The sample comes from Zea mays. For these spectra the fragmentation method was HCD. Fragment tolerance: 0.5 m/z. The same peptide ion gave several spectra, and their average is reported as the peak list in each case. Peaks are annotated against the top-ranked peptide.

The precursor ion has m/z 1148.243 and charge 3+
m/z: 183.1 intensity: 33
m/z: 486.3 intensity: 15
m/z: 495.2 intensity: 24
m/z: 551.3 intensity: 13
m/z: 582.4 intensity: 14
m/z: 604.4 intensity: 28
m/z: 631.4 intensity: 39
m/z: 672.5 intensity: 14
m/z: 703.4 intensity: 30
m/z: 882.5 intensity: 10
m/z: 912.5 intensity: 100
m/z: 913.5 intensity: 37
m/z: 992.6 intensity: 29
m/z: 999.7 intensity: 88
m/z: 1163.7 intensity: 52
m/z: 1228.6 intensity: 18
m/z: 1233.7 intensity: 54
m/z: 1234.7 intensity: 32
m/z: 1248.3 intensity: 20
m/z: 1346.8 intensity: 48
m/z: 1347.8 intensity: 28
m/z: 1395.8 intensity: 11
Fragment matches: y_7 = 631.4, y_10 +PLA = 912.5, y_11 +S = 999.7, y_13 +AY = 1233.7, y_14 +L = 1346.8, b_5 = 604.4, b_6 +V = 703.4, b_10 = 1228.6, b_17++ = 992.6, y_24-NH3++ = 1248.3, y_10 13C = 913.5, y_13 13C = 1234.7, y_14 13C = 1347.8
Assignment: FEVDLVEVC(+57.02)HPNNC(+57.02)NVGLLAYSPLAGGVLTGK, probability 90%
PTMs: carbamidomethylation on C9 and carbamidomethylation on C14
Order not fixed by the main ion series: F1-L5, E7-H10, P11-G17, A20-Y21, P23-A25, G26-K32